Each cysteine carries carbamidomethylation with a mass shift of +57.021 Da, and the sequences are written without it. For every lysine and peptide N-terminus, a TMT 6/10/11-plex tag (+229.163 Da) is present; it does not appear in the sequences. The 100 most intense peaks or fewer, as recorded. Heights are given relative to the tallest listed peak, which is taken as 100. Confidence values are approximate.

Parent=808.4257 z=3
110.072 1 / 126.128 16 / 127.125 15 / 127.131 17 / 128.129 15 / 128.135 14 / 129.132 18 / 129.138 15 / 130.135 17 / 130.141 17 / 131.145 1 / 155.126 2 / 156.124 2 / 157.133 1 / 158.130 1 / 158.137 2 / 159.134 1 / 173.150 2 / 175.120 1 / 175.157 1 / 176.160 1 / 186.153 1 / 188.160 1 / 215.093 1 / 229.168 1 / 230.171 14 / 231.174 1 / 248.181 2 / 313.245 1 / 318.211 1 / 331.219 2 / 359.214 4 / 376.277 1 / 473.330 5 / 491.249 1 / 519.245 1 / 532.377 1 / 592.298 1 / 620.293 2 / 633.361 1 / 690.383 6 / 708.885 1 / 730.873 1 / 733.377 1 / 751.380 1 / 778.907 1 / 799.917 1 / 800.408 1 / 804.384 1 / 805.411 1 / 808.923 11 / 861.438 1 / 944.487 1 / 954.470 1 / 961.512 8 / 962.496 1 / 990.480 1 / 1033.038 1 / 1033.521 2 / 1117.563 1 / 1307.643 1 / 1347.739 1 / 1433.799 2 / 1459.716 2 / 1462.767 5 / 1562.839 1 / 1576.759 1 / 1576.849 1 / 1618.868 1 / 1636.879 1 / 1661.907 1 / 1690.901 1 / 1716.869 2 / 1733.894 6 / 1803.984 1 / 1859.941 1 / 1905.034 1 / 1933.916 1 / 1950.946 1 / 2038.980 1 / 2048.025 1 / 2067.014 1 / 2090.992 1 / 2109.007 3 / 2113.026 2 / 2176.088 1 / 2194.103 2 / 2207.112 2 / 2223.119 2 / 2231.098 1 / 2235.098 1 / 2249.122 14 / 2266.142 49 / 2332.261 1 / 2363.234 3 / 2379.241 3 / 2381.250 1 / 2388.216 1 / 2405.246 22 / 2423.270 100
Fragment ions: 376.277 -> y1+ +K, 473.330 -> y2+ +P, 633.361 -> y3+ +C, 690.383 -> y4+ +G, 805.411 -> y5+ +D, 961.512 -> y6+ +R, 1433.799 -> y8+ +KD, 1562.839 -> y9+ +E, 1690.901 -> y10+ +Q, 1803.984 -> y11+ +I, 1905.034 -> y12+ +T, 1033.038 -> y13++ +C, 359.214 -> b1+ +E, 519.245 -> b2+ +C, 620.293 -> b3+ +T, 733.377 -> b4+ +I, 861.438 -> b5+ +Q, 990.480 -> b6+ +E, 1347.739 -> b7+ +K, 1462.767 -> b8+ +D, 1618.868 -> b9+ +R, 1733.894 -> b10+ +D, 1950.946 -> b12+ +GC, 944.487 -> y6-NH3+, 708.885 -> y8-NH3++, 1716.869 -> b10-NH3+, 1933.916 -> b12-NH3+, 331.219 -> a1+, 491.249 -> a2+, 592.298 -> a3+, 2423.270 -> prec+, 230.171 -> whole tag, 126.128 -> reporter, 127.125 -> reporter, 127.131 -> reporter, 128.129 -> reporter, 128.135 -> reporter, 129.132 -> reporter, 129.138 -> reporter, 130.135 -> reporter, 130.141 -> reporter, 131.145 -> reporter, 231.174 -> whole tag isotope
First choice: ECTIQEKDRDGCPK (near certain)
Precursor error: -0.0 ppm; Bond coverage: 13 of 13; Protein match: PHD finger-like domain-containing protein 5A (PHF5A, Q7RTV0); Protein positions: 74-87; Organism: Homo sapiens; Residues whose order the peaks leave open: none

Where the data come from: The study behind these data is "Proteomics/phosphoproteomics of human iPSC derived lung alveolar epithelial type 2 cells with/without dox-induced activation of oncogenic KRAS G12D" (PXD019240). Sample from Homo sapiens. Sample conditions: strain: iPSC line with NKX2-1 GFP and SFTPC tdTomato reporters; material: iPSC-derived alveolar epithelial type 2 cells; genotype: doxycycline-inducible KRAS G12D in AAVS1; extract: whole proteome; tmt mix: doxycycline vs vehicle. Proteins were subjected to digestion with trypsin. MS/MS acquired on Q Exactive HF-X. The software merged each recognised isotope cluster into one peak at charge 1.